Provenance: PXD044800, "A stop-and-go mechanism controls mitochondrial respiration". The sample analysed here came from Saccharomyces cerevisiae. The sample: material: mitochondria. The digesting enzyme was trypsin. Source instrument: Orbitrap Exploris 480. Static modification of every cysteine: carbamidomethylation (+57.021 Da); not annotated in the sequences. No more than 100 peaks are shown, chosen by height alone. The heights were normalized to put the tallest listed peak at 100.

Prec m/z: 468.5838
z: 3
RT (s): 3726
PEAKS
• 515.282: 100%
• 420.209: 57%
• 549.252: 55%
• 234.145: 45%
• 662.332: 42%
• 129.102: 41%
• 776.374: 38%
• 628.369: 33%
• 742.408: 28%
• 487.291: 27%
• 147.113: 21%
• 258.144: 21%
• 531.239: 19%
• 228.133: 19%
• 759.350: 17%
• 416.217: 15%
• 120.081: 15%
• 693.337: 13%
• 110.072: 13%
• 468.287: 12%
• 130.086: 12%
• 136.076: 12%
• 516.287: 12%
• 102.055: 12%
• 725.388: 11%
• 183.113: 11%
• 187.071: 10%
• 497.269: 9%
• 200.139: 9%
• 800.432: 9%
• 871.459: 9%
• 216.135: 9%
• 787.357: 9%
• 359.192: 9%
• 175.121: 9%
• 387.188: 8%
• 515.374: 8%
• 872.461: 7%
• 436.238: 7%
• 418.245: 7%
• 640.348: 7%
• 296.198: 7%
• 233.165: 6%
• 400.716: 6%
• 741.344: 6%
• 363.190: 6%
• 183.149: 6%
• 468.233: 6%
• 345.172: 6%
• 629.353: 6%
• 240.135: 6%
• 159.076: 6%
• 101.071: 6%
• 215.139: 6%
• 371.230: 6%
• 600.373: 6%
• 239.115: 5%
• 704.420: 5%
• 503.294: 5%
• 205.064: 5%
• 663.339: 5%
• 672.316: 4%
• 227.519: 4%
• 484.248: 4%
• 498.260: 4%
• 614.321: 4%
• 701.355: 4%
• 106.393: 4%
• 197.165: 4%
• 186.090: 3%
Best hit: KETGVINLEGESK (prob. 99%)
Chemical formula: C59H102N16O23
Cleavages seen: 11 of 12
Protein: ATP synthase subunit beta, mitochondrial (ATP2, P00830)
Location: 235-247
Precursor neutral mass: 1402.730 Da
Order not fixed by the main ion series: K1-E2
Annotation: 147.113 y1 +K | 234.145 y2 +S | 363.190 y3 +E | 420.209 y4 +G | 549.252 y5 +E | 662.332 y6 +L | 776.374 y7 +N | 258.144 b2 +KE | 359.192 b3 +T | 416.217 b4 +G | 515.282 b5 +V | 628.369 b6 +I | 742.408 b7 +N | 129.102 y1-H2O | 130.086 y1-NH3 | 216.135 y2-H2O | 345.172 y3-H2O | 531.239 y5-H2O | 759.350 y7-NH3 | 871.459 y8-H2O | 240.135 b2-H2O | 497.269 b5-H2O | 498.260 b5-NH3 | 725.388 b7-NH3 | 487.291 a5 | 600.373 a6 | 159.076 internal-TG | 187.071 internal-EG | 200.139 internal-IN-CO | 228.133 internal-IN | 371.230 internal-TGVI | 387.188 internal-ETGV | 102.055 Imm-E | 516.287 b5+i | 663.339 y6+i | 872.461 y8-H2O+i